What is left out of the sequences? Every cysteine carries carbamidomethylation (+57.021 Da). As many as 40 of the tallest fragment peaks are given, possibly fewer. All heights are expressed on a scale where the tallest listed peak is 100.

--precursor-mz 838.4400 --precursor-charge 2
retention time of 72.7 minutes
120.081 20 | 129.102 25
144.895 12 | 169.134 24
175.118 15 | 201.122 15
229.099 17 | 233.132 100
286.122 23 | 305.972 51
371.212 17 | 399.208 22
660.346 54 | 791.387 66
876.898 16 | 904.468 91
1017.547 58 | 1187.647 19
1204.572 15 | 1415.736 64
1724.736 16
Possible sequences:
- M(ox)LPMGLIIMPGMISR (70%)
- MLPM(ox)GLIIMPGMISR (30%)
Source protein: Sodium/mannose cotransporter SLC5A10 (SLC5A10, A0PJK1) | Species: Homo sapiens | Precursor neutral mass: 1674.865 Da
Fragment ions, taking the likeliest candidate: 175.12 y1, 660.35 y6, 791.39 y7, 904.47 y8, 1017.55 y9, 1187.65 y11, 1415.74 y13, 233.13 a2, 201.12 int(IS), 229.10 int(PM), 286.12 int(PMG)

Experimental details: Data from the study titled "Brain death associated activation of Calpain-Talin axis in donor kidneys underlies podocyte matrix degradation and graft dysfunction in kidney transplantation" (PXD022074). Species sampled: Homo sapiens. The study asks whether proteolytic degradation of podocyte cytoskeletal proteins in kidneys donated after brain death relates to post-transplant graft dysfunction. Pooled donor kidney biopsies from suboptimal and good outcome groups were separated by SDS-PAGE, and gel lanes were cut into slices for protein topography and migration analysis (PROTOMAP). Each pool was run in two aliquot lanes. Sample conditions: run type: fraction series; material: kidney cortex biopsy, pooled; fraction: gel slice 11. Peptides were generated by digestion with trypsin. Instrument | Q Exactive HF.